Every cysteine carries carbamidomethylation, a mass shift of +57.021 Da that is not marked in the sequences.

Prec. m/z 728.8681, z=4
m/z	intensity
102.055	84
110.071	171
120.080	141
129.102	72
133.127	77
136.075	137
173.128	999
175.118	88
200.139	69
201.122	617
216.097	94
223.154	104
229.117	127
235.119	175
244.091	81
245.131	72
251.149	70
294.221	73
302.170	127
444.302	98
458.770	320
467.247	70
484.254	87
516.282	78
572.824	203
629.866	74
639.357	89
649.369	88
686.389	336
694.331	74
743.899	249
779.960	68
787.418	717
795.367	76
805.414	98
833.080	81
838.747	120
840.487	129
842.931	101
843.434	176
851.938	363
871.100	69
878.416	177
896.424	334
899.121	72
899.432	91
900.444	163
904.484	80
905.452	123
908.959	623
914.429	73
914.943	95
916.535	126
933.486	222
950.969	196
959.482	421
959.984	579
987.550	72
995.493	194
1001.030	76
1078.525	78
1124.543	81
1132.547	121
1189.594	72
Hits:
  SLTPHISCVTNESDNLLDFLPDRLR [near certain]
Mods: only the fixed ones
Formula: C125H202N36O42S
Precursor error: -2.2 ppm
Share of listed intensity explained: 80%
Protein match: DNA annealing helicase and endonuclease ZRANB3 (ZRANB3, Q5FWF4)
Position in protein: 10-34
Protein's organism: Homo sapiens
Order not fixed by the main ion series: S1-L2, H5-I6, S7-C8, N15-L16, F19-D22, R23-L24
Assigned peaks: 173.128 (a2); 787.418 (y13++); 908.959 (y15++); 201.122 (b2); 959.984 (y16++ M+1); 959.482 (y16++); 851.938 (y14++); 686.389 (y11++); 896.424 (b8); 458.770 (y7++); 743.899 (y12++); 572.824 (y9++); 950.969 (y16-NH3++); 995.493 (b9); 878.416 (b8-H2O); 843.434 (y14-H2O++ M+1); 235.119 (internal PH); 110.071 (imm H); 900.444 (y15-NH3++); 120.080 (imm F); 229.117 (internal LD); 302.170 (b3); 916.535 (y7); 1132.547 (y19++); 838.747 (y21+++); 223.154 (internal HI-CO); 842.931 (y14-H2O++); 444.302 (y3); 216.097 (internal TN); 639.357 (y5-NH3); 649.369 (b6); 175.118 (y1); 102.055 (imm E); 244.091 (internal NE); 1078.525 (b10-H2O); 516.282 (y8++); 694.331 (internal PHISCV); 251.149 (internal HI); 871.100 (y22+++)

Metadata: The biological material was derived from Homo sapiens. Proteins were cut into peptides with trypsin. Ions fragmented via HCD.